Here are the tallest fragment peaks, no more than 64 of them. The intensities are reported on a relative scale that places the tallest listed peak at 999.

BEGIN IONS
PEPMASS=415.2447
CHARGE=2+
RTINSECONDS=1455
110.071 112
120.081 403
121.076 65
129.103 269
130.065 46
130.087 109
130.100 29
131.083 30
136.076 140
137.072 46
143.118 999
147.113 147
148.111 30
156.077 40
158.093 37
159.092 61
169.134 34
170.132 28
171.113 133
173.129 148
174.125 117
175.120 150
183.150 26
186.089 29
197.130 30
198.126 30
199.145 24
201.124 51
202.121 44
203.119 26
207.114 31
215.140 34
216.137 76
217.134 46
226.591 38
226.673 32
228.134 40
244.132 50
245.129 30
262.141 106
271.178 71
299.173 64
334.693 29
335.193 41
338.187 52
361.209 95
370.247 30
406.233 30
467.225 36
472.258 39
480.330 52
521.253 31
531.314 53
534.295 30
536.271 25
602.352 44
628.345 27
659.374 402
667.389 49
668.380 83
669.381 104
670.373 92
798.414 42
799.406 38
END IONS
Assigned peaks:
129.103,y1-H2O
130.087,y1-NH3
143.118,a2
147.113,y1
171.113,b2
186.089,internal GAG
228.134,b3
244.132,y2-H2O
262.141,y2
271.178,a4
299.173,b4
338.187,b5-H2O
361.209,y3
531.314,y5
602.352,y6
659.374,y7
Top candidate: GIGAGIVDK - 99%
Calculated monoisotopic mass: 828.4705 Da; Share of listed intensity explained: 49%; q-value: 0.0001; Order not fixed by the main ion series: G1-I2, G5-I6

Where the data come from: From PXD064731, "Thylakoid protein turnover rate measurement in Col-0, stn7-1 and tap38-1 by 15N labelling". Source species: Arabidopsis thaliana. Thylakoid proteins reduced (TCEP), alkylated (iodoacetamide), trypsin in-solution digest, C18 desalting; nano-LC (Ultimate 3000, PepMap C18) on Orbitrap Exploris 240 with a long acetonitrile gradient; 15N metabolic labelling for turnover. Conditions of this sample: strain: Col-0; genotype: wild type; treatment: 15N metabolic labelling. Protease for the digest: trypsin. Fragment spectra were generated by HCD and measured on Orbitrap Exploris 240.